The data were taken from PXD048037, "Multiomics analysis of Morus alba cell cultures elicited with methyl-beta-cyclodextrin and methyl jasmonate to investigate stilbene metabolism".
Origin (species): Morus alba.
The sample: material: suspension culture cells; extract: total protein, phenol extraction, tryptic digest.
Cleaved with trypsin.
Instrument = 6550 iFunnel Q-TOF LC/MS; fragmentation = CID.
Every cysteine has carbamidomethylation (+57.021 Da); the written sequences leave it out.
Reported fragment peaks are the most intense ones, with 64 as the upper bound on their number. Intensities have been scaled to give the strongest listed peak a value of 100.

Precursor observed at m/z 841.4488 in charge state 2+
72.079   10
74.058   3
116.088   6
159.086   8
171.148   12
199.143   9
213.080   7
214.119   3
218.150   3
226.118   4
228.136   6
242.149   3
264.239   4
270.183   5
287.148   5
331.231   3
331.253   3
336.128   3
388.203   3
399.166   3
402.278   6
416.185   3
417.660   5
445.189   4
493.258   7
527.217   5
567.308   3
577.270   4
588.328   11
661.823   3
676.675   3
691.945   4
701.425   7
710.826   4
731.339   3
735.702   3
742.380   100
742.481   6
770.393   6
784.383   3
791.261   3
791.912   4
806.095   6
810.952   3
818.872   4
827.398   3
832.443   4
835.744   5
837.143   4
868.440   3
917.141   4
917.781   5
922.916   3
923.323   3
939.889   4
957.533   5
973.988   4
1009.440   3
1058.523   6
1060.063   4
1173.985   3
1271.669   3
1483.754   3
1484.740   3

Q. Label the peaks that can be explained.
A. 218.150 [y_2 +AK] | 331.231 [y_3 +L] | 402.278 [y_4 +A] | 588.328 [y_6 +GE] | 701.425 [y_7 +L] | 957.533 [y_9 +QQ] | 1271.669 [y_11 +WQ] | 1483.754 [y_13 +PD] | 742.380 [y_13 2+] | 791.912 [y_14 2+ +V] | 199.143 [b_2 +VV] | 171.148 [a_2] | 832.443 [precursor-H2O 2+] | 242.149 [QL internal] | 399.166 [PDW internal] | 72.079 [imm(V)]

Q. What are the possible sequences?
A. VVPDWQQQLGEALAK, 99%